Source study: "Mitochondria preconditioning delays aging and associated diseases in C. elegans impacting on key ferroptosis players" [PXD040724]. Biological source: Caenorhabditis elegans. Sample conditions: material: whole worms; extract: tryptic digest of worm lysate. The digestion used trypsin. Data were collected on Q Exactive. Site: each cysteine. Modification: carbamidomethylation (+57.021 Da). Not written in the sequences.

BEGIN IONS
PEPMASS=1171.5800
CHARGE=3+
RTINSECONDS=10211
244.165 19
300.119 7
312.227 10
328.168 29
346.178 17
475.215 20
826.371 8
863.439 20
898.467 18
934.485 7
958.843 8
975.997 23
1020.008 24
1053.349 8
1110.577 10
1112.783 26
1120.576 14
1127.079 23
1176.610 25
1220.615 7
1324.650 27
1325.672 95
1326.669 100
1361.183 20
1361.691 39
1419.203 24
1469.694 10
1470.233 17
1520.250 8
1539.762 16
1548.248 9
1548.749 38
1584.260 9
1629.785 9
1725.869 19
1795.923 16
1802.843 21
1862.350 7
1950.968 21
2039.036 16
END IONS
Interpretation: MTIAGTTDAPSDVTLSPQ[+0.9840]PTDHDIEFILQEIR (prob. 35%)
Assignments:
PSD internal: 300.119
b3-H2O+: 328.168
b3+: 346.178
y14++: 863.439
y17++: 1020.008
y19++: 1127.079
y20++: 1176.610
y24++: 1361.691
y25++: 1419.203
y26++: 1469.694
y27++: 1520.250
b29-H2O++: 1539.762
b29++: 1548.749
y29++: 1584.260
y14+: 1725.869
y17+: 2039.036